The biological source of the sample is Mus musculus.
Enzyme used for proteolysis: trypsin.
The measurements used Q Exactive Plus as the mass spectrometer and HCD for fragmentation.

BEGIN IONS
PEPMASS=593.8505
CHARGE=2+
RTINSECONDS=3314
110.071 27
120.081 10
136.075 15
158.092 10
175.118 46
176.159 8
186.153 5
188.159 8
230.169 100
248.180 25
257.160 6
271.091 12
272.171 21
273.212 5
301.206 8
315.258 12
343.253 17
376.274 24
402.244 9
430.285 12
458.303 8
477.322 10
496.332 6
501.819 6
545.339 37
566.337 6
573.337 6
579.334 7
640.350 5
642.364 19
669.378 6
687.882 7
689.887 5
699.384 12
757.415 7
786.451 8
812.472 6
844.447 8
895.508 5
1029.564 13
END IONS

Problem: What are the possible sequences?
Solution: (+229.16)-LSPDGLTVR (99%)

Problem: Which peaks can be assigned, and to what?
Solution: y1 +R = 175.118, y5 = 545.339, y7 +PD = 757.415, y8 +S = 844.447, b1 +(+229.16)-L = 343.253, b2 +S = 430.285, b4 +PD = 642.364, b5 +G = 699.384, b6 +L = 812.472, y1-17 = 158.092, y2-17 = 257.160, b7-18 = 895.508, a1 = 315.258, intact tag = 230.169

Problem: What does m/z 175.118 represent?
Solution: m/z 175.118 is identified as y1, representing the last residue (R), charge 1+.